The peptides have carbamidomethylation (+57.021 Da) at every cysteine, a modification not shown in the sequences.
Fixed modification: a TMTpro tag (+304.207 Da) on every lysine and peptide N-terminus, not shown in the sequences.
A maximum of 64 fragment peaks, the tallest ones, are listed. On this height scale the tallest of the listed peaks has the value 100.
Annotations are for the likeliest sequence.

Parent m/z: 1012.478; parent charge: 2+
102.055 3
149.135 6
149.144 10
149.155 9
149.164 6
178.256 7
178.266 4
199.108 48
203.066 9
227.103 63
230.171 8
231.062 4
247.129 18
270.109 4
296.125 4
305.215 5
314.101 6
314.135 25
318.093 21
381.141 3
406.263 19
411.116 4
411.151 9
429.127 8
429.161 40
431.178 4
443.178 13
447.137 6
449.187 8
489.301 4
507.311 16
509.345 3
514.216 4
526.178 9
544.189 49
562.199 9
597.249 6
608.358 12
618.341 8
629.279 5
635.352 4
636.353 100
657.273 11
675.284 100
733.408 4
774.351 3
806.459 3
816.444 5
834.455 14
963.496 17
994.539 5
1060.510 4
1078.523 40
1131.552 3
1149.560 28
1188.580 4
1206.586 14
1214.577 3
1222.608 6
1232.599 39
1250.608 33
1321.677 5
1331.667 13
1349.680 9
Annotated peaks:
102.055,immonium E
199.108,int. PT
203.066,int. SD
227.103,int. EP
231.062,int. DD
247.129,y2
296.125,int. PES-H2O
305.215,whole tag
314.135,int. PES
318.093,int. SDD
406.263,b1
429.161,int. PESD
431.178,y4-H2O
443.178,int. PTED
447.137,int. ESDD
449.187,y4
489.301,b2-H2O
507.311,b2
514.216,int. PTEDA
544.189,int. PESDD
608.358,a3
618.341,b3-H2O
636.353,b3
657.273,y6-H2O
675.284,y6
733.408,b4
774.351,y7
806.459,a5
816.444,b5-H2O
834.455,b5
963.496,b6
1060.510,b7-H2O
1078.523,b7
1131.552,b8-H2O
1149.560,b8
1222.608,a9
1232.599,b9-H2O
1250.608,b9
1321.677,a10
1331.667,b10-H2O
1349.680,b10
Match: TTEPTEDATVPESDDL (0.99)
Formula: C78[13C]7H135N17[15N]2O37; Calculated mass: 2022.9442 Da; Intensity explained: 85%; Cleavages seen: 12 of 15; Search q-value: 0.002; From protein: Myozenin-2 (Myoz2, Q9JJW5); Protein positions: 249-264; Measured neutral mass: 2022.941 Da; Peptide ends: one end was not made by the enzyme; Stretches of unproven order: P11-E12, S13-D14, D15-L16

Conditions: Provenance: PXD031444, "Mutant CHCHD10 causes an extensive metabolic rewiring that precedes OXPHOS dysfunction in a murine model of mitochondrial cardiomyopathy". This sample is of Mus musculus origin. Sample details: material: heart. The peptides result from digestion with trypsin. The measurements used Orbitrap Fusion Lumos as the mass spectrometer and HCD for fragmentation.